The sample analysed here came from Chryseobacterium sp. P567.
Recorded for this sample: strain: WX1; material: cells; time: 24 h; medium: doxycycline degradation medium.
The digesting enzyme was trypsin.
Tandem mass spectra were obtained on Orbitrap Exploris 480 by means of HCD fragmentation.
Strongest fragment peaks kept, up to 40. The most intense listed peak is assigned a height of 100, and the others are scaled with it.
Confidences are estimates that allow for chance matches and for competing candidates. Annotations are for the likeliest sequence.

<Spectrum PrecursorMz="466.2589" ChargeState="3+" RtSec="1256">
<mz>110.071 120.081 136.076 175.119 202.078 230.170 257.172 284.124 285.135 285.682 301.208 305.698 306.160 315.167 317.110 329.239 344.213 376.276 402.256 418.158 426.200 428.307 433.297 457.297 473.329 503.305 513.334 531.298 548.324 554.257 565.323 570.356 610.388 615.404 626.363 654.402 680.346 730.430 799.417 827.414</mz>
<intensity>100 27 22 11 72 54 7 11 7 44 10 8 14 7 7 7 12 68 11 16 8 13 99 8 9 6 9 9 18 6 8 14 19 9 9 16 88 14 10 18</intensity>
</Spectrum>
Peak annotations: 110.07 immonium H, 120.08 immonium F, 136.08 immonium Y, 230.17 tag ion, 285.14 FH internal, 285.68 y3²⁺, 301.21 b1, 376.28 y1, 402.26 b2, 433.30 y2, 565.32 b3, 570.36 y3, 680.35 b4, 799.42 a5, 827.41 b5
Peptide: (tmt)-ATYDFHGK(tmt) (confidence 0.99)
Modified residues: a TMT 6/10/11-plex tag on the N-terminus and a TMT 6/10/11-plex tag on K8
Chemical formula: C59[13C]8H99N13[15N]2O17
Precursor error: -0.3 ppm
Cleavages seen: 7 of 7
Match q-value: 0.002